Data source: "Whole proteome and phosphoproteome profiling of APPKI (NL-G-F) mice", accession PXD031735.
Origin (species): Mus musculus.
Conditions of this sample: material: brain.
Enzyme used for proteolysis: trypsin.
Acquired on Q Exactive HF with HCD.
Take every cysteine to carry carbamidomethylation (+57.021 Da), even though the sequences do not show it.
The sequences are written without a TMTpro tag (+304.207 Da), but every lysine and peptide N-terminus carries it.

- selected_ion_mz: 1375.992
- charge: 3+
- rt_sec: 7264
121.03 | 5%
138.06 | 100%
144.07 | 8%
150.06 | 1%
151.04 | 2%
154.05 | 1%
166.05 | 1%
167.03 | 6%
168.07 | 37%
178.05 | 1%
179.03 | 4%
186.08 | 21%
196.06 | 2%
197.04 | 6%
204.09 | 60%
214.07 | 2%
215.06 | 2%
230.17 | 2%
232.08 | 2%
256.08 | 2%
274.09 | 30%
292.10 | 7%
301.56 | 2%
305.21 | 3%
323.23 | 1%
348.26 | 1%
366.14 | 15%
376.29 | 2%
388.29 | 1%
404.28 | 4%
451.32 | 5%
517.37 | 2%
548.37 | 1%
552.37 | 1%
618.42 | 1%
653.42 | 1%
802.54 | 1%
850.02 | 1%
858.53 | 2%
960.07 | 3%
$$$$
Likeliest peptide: VLTLANFTTK, glycosylated (about 2409 Da of glycan, composition uncertain), taking the precursor as the M+1 isotope peak
Match confidence: probable
Could also be: -
Matched peaks: 451.32 y1 | 552.37 y2 | 653.42 y3 | 404.28 b1 | 517.37 b2 | 618.42 b3 | 802.54 b5 | 376.29 a1 | 138.06 HexNAc fragment oxonium | 144.07 HexNAc fragment oxonium | 168.07 HexNAc-2H2O oxonium | 186.08 HexNAc-H2O oxonium | 204.09 HexNAc oxonium | 274.09 NeuAc-H2O oxonium | 292.10 NeuAc oxonium | 366.14 HexHexNAc oxonium | 858.53 Y0 2+ | 960.07 Y1 2+ | 305.21 whole tag